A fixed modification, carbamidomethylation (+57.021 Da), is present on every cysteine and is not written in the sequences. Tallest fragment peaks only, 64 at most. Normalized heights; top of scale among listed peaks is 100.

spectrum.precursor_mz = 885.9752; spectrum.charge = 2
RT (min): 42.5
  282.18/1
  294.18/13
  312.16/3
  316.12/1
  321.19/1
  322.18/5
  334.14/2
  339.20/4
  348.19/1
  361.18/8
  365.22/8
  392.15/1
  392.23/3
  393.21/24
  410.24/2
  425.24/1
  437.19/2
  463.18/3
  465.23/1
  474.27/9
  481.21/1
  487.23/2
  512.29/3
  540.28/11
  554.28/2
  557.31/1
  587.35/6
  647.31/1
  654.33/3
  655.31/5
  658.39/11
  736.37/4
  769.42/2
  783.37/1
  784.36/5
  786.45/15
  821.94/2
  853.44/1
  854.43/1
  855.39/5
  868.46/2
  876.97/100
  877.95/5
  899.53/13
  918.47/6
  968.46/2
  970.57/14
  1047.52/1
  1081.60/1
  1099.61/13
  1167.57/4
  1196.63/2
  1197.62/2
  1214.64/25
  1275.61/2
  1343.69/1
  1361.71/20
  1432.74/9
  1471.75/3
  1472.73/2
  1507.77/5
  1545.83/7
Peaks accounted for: y_3 (361.18) | y_4 (474.27) | y_5 (587.35) | y_6 (658.39) | y_7 (786.45) | y_8 (899.53) | y_9 (970.57) | y_10 (1099.61) | y_11 (1214.64) | y_12 (1361.71) | y_13 (1432.74) | y_14 (1545.83) | y_15++ (821.94) | b_3 (339.20) | b_4 (410.24) | b_5 (557.31) | y_7-NH3 (769.42) | y_10-H2O (1081.60) | y_11-H2O (1196.63) | y_11-NH3 (1197.62) | y_12-H2O (1343.69) | b_3-H2O (321.19) | b_3-NH3 (322.18) | b_4-H2O (392.23) | b_4-NH3 (393.21) | b_5-NH3 (540.28) | b_6-H2O (654.33) | b_6-NH3 (655.31) | b_7-H2O (783.37) | b_7-NH3 (784.36) | b_8-NH3 (855.39) | b_9-NH3 (968.46) | b_11-NH3 (1167.57) | b_14-H2O (1507.77) | precursor-H2O++ (876.97) | internal-PLA (282.18) | internal-DEA (316.12) | internal-AFD (334.14) | internal-FDE (392.15) | internal-AFDE (463.18)
Peptide candidates: {"QPLAFDEALQAIIDAR": "99%"}
Mods: none
Molecular formula: C79H127N21O25
Intensity explained: 84%
Bonds covered: 13 of 15
From protein: Uncharacterized protein (MXAN_7136, Q1CWH4)
Species: Myxococcus xanthus

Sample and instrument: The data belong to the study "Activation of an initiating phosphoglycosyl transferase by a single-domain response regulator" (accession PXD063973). The sample was obtained from Myxococcus xanthus DK 1622. Experimental condition: strain: DK1622 background; material: cells. Proteins were proteolysed with trypsin. Setup: Orbitrap Exploris 480, HCD.